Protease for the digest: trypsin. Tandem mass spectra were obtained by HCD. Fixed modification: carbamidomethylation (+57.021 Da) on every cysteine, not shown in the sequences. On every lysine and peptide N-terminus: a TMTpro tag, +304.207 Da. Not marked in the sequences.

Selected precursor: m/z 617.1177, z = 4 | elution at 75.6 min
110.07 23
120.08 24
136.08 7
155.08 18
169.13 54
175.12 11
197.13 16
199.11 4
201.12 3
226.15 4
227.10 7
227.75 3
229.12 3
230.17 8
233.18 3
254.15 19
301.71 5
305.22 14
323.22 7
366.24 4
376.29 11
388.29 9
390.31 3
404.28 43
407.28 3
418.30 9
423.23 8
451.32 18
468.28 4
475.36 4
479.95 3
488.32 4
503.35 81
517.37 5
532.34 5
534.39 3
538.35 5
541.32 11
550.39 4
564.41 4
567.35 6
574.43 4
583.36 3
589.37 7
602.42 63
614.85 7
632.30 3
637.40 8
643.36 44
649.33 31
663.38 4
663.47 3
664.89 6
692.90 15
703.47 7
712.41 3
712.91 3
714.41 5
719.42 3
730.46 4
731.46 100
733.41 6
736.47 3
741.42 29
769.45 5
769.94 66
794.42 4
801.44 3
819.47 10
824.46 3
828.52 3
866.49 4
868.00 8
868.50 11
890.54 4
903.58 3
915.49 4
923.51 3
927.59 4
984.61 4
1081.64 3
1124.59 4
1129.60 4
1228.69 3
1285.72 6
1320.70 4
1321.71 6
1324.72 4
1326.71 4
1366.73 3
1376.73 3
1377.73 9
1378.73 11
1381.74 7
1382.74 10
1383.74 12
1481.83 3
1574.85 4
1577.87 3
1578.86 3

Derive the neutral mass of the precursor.
Take the m/z, subtract 1.00728, multiply what remains by 4, and you get 2464.442 Da.

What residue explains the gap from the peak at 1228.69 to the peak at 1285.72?
Measured gap 57.03 versus residue mass 57.02: a match to glycine (G).

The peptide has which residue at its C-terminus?
Arginine (R)

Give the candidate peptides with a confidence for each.
VVVEPVGPVGFKPETFR [99%]

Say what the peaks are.
175.12: y1; 423.23: y3; 649.33: y5; 541.32: y6 2+; 1228.69: y7; 614.85: y7 2+; 1285.72: y8; 643.36: y8 2+; 692.90: y9 2+; 1481.83: y10; 741.42: y10 2+; 769.94: y11 2+; 819.47: y12 2+; 868.00: y13 2+; 404.28: b1; 503.35: b2; 602.42: b3; 731.46: b4; 828.52: b5; 927.59: b6; 984.61: b7; 632.30: y5-NH3; 923.51: y14-H2O 2+; 376.29: a1; 475.36: a2; 574.43: a3; 703.47: a4; 155.08: internal GP; 169.13: internal PV-CO; 197.13: internal PV; 199.11: internal EP-CO; 201.12: internal VE-CO; 227.10: internal EP; 229.12: internal VE; 254.15: internal PVG; 637.40: internal GFK; 736.47: internal VGFK; 120.08: imm. F; 305.22: whole tag; 868.50: y13 2+ 13C